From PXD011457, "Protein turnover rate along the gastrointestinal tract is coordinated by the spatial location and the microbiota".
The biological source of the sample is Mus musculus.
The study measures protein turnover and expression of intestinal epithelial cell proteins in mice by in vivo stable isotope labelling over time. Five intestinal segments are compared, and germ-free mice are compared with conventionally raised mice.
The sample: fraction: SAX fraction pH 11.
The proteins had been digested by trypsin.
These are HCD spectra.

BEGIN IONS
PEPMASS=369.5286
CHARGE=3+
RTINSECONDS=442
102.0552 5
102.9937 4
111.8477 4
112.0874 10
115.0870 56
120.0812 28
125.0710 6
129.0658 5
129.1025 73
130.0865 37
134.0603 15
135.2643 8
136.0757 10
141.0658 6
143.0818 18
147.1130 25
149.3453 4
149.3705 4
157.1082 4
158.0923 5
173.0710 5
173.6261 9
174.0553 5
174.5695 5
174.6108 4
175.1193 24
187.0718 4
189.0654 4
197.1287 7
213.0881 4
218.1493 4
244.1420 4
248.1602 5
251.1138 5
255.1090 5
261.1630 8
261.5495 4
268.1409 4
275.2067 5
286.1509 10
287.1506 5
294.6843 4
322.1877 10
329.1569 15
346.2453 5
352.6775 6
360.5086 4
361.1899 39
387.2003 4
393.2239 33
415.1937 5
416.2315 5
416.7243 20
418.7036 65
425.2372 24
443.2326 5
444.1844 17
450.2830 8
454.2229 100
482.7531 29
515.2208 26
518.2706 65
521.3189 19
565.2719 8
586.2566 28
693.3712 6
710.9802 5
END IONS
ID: AADRGDAFRK
Reliability: very high, 99%
Other contenders: none
Backbone bonds with an ion: 7 of 9; Protein match: Small ribosomal subunit protein uS5m (Mrps5, Q99N87); Protein positions: 263-272; Protein's organism: Mus musculus; Observed mass: 1105.564 Da; Residues the ladder does not order: G5-D6, F8-R9
Matched peaks: y1 at 147.1130 | y3 at 450.2830 | y4 at 521.3189 | y4 2+ at 261.1630 | y6 at 693.3712 | y7 2+ at 425.2372 | y8 2+ at 482.7531 | y9 2+ at 518.2706 | b2 at 143.0818 | b6 at 586.2566 | b7 2+ at 329.1569 | y1-H2O at 129.1025 | y1-NH3 at 130.0865 | y7-H2O 2+ at 416.2315 | y7-NH3 2+ at 416.7243 | b2-H2O at 125.0710 | a2 at 115.0870 | int DRGD at 444.1844 | immonium R-NH3 at 112.0874 | immonium F at 120.0812